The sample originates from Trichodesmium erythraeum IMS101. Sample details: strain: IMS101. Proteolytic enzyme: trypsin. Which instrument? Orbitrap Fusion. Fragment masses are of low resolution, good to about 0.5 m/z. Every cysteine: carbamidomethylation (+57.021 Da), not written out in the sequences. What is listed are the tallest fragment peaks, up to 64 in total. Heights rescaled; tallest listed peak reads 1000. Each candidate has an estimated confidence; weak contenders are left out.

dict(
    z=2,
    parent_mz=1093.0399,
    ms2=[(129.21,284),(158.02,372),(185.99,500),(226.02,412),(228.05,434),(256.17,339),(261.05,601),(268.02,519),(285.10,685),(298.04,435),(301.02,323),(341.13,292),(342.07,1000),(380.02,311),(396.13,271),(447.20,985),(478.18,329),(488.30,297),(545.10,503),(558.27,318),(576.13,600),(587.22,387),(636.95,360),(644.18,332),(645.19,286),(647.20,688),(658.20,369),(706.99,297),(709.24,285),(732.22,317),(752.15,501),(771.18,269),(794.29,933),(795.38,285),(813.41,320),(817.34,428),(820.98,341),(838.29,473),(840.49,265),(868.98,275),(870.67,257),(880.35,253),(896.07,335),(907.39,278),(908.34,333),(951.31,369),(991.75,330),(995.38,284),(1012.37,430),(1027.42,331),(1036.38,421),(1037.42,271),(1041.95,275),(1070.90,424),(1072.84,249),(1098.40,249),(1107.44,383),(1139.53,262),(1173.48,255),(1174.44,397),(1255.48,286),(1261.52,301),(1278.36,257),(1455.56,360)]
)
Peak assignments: 158.02 a2; 185.99 b2; 261.05 y2; 268.02 b3-17; 285.10 b3; 342.07 b4; 447.20 y3; 576.13 y4; 587.22 y9^2; 647.20 y5; 771.18 b8; 794.29 y6; 795.38 y6+i; 907.39 y7; 995.38 b10-17; 1012.37 b10; 1036.38 y8; 1037.42 y8+i; 1173.48 y9
Assignment: NAVGVSNEQLHEIFAEWNK
Probability: 0.99
Modified residues: none | Calculated mass: 2184.0600 Da | Precursor mass error: +2.4 ppm | Explained intensity: 39% | Bonds covered: 12 of 18 | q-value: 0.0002 | Protein match: 6-phosphogluconate dehydrogenase, decarboxylating (Tery_1834, Q114I4) | Neutral mass: 2184.065 Da | Order taken from the database: N1-A2, V5-E8, Q9-L10, N18-K19